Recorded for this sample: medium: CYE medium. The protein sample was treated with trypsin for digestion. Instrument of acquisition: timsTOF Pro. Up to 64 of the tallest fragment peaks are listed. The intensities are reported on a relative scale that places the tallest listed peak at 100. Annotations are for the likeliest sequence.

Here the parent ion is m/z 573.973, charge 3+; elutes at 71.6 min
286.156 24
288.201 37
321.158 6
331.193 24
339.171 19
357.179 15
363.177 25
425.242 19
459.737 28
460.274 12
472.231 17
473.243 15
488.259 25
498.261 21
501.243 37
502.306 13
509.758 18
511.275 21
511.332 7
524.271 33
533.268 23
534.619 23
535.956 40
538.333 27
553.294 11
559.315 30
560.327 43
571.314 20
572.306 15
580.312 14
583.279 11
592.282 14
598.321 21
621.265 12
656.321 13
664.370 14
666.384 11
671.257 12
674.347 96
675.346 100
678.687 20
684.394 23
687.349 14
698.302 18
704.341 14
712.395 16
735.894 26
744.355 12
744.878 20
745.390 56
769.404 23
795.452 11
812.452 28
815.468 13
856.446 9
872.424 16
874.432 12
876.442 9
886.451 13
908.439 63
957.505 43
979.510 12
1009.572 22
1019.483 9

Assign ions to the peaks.
288.201 -> y2 | 357.179 -> int QEV | 472.231 -> b4 | 502.306 -> y4 | 509.758 -> y9-18(2+) | 553.294 -> b5-18 | 559.315 -> y5 | 571.314 -> b5 | 666.384 -> b6-18 | 674.347 -> y6 | 684.394 -> b6 | 744.878 -> y13-17(2+) | 745.390 -> y7 | 812.452 -> b7 | 908.439 -> y8 | 957.505 -> b8-18 | 1019.483 -> y9-17

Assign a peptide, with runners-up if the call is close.
TLQEVLQYAN[Deamidated]GVDIR
ID confidence: confident, 99%
Next best: none